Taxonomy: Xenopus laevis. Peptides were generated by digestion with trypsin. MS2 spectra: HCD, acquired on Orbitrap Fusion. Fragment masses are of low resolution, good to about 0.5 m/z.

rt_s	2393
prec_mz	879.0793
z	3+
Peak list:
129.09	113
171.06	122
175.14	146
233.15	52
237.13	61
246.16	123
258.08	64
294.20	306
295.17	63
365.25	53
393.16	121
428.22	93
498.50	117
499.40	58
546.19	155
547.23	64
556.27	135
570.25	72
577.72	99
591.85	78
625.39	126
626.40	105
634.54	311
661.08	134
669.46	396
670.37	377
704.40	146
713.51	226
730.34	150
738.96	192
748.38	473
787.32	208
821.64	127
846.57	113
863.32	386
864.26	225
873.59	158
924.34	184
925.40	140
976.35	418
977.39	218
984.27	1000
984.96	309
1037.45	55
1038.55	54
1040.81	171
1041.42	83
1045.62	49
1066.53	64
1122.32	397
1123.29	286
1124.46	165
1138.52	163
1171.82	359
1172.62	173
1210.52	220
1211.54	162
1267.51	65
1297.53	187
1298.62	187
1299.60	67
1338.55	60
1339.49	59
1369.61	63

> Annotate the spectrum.
y1+ +R (175.14), y4+ +ELE (546.19), y6+ +SD (748.38), y7+ +D (863.32), y8+ +L (976.35), y10+ +SF (1210.52), y11+ +S (1297.53), y20++ (1122.32), y21++ +V (1171.82), b3+ +VGH (294.20), b4+ +V (393.16), b9++ (498.50), b10+ +A (1066.53), b11++ +S (577.72), b12+ +N (1267.51), b12++ (634.54), b13+ +A (1338.55), b13++ (669.46), b14++ +S (713.51), b17+++ +SFL (591.85), b20++ +DSD (1045.62), y6-H2O+ (730.34), b12-H2O++ (625.39), b14-H2O++ (704.40), a2+ (129.09), a4+ (365.25), y5+ or b13-H2O++ (661.08), y4+ iso1 (547.23), y7+ iso1 (864.26), y10+ iso1 (1211.54), y11+ iso1 (1298.62), b13+ iso1 (1339.49)

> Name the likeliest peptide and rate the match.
{"VGHVTERTDASNASSFLDSDELER": "confident"}

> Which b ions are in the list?
b3, b4, b9, b10, b11, b12, b13, b14, b17 and b20.